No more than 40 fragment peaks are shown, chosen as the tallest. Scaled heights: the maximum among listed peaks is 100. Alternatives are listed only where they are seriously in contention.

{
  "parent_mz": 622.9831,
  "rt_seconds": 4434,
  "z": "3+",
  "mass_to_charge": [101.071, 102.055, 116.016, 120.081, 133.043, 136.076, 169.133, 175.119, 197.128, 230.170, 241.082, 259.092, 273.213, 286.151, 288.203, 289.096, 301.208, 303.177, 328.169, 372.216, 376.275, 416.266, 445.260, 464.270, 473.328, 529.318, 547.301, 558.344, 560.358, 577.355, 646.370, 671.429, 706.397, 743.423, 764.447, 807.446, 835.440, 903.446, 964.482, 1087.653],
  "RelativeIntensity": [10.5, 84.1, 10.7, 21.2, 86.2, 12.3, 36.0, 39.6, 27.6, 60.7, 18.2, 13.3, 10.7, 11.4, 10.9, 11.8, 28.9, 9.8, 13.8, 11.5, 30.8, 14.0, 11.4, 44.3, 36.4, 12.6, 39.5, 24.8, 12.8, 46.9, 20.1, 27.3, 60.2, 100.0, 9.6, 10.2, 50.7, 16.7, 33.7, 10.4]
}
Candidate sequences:
1. [+229.1629]-AYLEEEC[+57.0215]PVMLQR, very strong, 99%
Modifications: a TMT 6/10/11-plex tag on the N-terminus and carbamidomethylation on C7
Elemental formula: C78[13C]4H132N19[15N]O25S2
Calculated mass: 1865.9218 Da
Precursor mass error: +3.0 ppm
Cleavages seen: 12 of 12
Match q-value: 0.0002
Residues whose order the peaks leave open: none
Ion assignments:
y6: 743.423
C(cam) immonium: 133.043
E immonium: 102.055
tag ion: 230.170
b4: 706.397
b5: 835.440
b3: 577.355
b2: 464.270
y1: 175.119
y4: 547.301
int(PV-CO): 169.133
b6: 964.482
b1: 301.208
int(PV): 197.128
y5: 646.370
int(EE-H2O): 241.082
y7: 903.446
y3: 416.266
int(PVM): 328.169
int(EE): 259.092
Y immonium: 136.076
y6++: 372.216
y2-NH3: 286.151
a1: 273.213
Q immonium: 101.071
a5: 807.446
y2: 303.177

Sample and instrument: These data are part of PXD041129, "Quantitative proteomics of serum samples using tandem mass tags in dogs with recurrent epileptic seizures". The sample originates from Canis lupus. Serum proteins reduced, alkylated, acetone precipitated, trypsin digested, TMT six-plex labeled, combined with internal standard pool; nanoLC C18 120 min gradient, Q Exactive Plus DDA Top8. Conditions of this sample: material: serum. The proteins underwent trypsin digestion.